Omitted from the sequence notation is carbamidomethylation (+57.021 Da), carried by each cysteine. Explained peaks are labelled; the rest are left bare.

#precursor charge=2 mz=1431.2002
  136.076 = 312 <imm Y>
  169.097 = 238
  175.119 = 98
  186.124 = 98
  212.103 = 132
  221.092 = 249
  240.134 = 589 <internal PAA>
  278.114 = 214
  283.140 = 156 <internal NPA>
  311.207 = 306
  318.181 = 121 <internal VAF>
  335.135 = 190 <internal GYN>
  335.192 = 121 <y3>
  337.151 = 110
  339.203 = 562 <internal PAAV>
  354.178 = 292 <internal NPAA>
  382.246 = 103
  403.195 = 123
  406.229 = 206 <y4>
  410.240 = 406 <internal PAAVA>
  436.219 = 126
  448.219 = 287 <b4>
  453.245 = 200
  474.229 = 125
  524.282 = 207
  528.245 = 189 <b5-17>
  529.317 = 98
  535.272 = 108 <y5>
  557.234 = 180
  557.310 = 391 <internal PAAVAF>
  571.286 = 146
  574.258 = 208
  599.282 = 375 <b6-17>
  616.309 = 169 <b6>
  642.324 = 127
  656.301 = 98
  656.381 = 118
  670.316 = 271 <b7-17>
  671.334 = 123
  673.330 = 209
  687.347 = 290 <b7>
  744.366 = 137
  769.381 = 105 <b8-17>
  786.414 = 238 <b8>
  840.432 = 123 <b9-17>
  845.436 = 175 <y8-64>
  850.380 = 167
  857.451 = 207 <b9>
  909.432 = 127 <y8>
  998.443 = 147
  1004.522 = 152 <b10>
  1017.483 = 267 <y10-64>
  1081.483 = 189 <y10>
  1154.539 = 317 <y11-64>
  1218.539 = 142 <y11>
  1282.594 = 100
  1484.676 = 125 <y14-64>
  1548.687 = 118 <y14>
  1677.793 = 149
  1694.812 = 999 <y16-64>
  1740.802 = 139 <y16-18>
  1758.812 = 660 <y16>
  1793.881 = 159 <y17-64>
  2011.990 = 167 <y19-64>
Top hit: IGYNPAAVAFVPISGWHGDNM(ox)LEASTK (0.99)
Modifications: oxidation on M21
Precursor error: +0.2 ppm
Intensity explained: 69%
Cleavages seen: 14 of 26
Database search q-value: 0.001
Residues the ladder does not order: I1-N4, P5-A6, P12-I13, S14-W16, G18-D19, N20-L22, S25-K27

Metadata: Organisms in this study: Spodoptera frugiperda and Trichoplusia ni. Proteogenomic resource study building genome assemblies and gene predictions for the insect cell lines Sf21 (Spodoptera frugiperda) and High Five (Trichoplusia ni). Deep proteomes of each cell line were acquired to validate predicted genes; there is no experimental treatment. Digested with trypsin. Charge deconvolution was applied to those fragments whose charge was readable.